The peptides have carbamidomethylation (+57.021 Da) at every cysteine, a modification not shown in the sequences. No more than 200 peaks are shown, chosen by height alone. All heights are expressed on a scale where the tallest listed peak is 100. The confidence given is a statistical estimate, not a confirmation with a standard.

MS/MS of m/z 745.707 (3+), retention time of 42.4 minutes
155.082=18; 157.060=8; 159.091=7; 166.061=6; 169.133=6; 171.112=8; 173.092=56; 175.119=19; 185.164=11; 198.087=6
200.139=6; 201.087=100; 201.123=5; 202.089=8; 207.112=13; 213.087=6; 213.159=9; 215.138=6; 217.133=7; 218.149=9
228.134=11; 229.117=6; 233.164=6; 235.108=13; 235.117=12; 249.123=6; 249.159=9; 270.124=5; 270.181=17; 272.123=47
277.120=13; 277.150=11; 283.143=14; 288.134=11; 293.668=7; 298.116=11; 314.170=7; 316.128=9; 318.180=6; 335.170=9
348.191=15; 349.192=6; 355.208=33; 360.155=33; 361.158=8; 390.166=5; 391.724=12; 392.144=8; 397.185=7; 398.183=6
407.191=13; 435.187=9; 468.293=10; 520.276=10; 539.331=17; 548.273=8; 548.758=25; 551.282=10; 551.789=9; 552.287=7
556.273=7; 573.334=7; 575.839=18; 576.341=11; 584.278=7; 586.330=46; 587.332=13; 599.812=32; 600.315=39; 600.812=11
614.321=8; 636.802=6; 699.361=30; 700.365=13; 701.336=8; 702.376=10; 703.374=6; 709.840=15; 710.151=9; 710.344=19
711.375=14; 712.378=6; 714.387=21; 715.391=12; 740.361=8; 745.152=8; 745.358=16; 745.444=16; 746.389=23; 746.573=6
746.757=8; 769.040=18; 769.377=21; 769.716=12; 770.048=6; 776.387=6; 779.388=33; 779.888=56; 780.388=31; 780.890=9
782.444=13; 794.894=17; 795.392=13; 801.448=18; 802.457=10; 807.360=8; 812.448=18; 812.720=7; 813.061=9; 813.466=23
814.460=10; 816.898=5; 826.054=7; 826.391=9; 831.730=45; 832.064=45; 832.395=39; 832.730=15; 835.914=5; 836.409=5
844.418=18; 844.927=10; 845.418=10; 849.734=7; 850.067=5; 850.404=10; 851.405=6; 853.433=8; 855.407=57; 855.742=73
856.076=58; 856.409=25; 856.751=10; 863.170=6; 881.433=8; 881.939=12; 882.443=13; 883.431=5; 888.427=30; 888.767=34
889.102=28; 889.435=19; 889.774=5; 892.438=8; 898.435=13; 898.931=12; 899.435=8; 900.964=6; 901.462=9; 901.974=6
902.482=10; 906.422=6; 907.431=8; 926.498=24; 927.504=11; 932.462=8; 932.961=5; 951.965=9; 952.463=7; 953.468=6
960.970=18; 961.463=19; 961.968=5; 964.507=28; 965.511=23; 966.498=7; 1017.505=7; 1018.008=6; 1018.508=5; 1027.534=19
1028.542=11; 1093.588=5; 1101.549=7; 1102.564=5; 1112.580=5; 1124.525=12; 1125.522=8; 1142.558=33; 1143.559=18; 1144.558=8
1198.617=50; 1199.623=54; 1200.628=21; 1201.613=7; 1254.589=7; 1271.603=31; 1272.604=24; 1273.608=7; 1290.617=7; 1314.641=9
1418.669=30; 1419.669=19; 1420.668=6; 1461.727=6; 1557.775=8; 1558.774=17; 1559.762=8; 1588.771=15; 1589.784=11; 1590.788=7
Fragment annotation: 201.09 b2; 173.09 a2; 272.12 b3; 355.21 y3; 1142.56 y10; 1271.60 y11; 699.36 y6; 1418.67 y12; 964.51 b9; 1272.60 y11 M+1; 926.50 y8; 965.51 b9 M+1; 1419.67 y12 M+1; 1027.53 y9; 710.34 y12++ M+1; 844.42 y15++; 812.45 y7; 1143.56 y10 M+1; 270.18 int LVG; 794.89 y14++; 539.33 y5; 348.19 int AYL; 709.84 y12++; 1588.77 y14; 407.19 a4; 700.37 y6 M+1; 795.39 y14++ M+1; 1028.54 y9 M+1; 927.50 y8 M+1; 1589.78 y14 M+1; 844.93 y15++ M+1; 520.28 a5; 468.29 y4; 901.46 y16++ M+1; 435.19 b4; 218.15 y2; 548.27 b5; 392.14 int FED; 1144.56 y10 M+2; 202.09 b2 M+1; 1273.61 y11 M+2; 1590.79 y14 M+2; 1254.59 y11-NH3; 200.14 y2-H2O; 1420.67 y12 M+2; 900.96 y16++; 318.18 int GLF; 349.19 int AYL M+1; 836.41 y15-NH3++ M+1; 201.12 y2-NH3; 835.91 y15-NH3++
Top hit: AEAYLVGLFEDTNLCAIHAK
Certainty: 0.99
Alternative assignments: -
Modifications: only the fixed ones
Chemical formula: C100H155N25O31S
Calculated monoisotopic mass: 2234.1042 Da
Matched intensity: 30%
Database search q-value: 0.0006
Termini: one end was not made by the enzyme

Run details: Taxon: Nicotiana benthamiana. Recorded for this sample: material: leaf; treatment: vehicle (DMSO). The proteins had been digested by trypsin. The mass spectrometer used was Q Exactive, with HCD as the fragmentation method.